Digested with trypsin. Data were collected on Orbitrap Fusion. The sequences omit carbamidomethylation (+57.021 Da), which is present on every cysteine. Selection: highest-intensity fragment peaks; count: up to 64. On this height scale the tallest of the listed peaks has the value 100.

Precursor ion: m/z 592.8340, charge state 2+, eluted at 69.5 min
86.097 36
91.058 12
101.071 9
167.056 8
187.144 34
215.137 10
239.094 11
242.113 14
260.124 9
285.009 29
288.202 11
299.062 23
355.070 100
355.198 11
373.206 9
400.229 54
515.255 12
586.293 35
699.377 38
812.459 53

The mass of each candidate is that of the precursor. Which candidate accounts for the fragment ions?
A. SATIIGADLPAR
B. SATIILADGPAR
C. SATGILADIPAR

Chosen: B (SATIILADGPAR).

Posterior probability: 0.99
Matched peaks:
ion	m/z
immonium L/I	86.097
int(TI-CO)	187.144
int(TI)	215.137
b3-H2O	242.113
b3	260.124
b4-H2O	355.198
b4	373.206
y4	400.229
y5	515.255
y6	586.293
y7	699.377
y8	812.459